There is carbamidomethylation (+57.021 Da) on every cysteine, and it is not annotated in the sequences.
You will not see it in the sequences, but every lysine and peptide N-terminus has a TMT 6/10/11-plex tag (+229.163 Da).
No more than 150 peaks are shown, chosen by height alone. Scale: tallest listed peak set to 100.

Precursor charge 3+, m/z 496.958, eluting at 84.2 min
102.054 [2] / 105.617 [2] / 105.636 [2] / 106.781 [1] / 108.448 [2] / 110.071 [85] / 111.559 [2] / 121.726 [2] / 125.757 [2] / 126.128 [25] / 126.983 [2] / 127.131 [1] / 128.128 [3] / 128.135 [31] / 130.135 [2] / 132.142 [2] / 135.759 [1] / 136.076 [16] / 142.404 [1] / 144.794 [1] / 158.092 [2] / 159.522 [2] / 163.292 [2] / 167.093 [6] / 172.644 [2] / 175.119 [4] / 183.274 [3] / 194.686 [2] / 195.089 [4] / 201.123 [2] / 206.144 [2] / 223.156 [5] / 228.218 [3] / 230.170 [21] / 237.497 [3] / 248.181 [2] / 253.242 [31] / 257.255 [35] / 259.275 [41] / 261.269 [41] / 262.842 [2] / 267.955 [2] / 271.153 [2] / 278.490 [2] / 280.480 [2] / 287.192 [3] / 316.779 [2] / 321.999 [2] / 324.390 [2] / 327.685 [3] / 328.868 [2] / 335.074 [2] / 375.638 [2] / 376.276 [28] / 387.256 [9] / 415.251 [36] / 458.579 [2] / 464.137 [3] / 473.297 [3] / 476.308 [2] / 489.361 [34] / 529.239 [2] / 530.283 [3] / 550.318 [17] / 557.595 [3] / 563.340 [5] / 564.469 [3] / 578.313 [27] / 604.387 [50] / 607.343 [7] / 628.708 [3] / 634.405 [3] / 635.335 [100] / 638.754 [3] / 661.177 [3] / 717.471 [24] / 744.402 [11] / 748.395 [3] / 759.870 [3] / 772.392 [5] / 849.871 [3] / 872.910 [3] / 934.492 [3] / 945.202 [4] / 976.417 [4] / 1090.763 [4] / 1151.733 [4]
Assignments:
376.276: y1 +K
489.361: y2 +L
604.387: y3 +D
717.471: y4 +I
287.192: b1 +G
415.251: b2 +Q
578.313: b3 +Y
635.335: b4 +G
772.392: b5 +H
387.256: a2
550.318: a3
607.343: a4
744.402: a5
167.093: int(GH-CO)
195.089: int(GH)
110.071: immonium H
136.076: immonium Y
230.170: cleaved tag
126.128: reporter
127.131: reporter
128.128: reporter
128.135: reporter
130.135: reporter
Suggested sequence: GQYGHIDLK
Conf.: 99%
Calculated mass: 1487.8502 Da | Matched intensity: 65% | Bonds covered: 8 of 8 | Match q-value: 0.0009 | Residues the ladder does not order: none

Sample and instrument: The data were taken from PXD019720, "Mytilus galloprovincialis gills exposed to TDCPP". Sample organism: Mytilus galloprovincialis. Conditions of this sample: run type: fraction series; material: gills; mixed conditions: control, solvent control (acetone) and TDCPP 10 µg/L at 7 and 28 days; extract: high pH reversed-phase peptide fraction; fraction: fraction 4. The proteins had been digested by trypsin. For these measurements the instrument was LTQ Orbitrap Elite.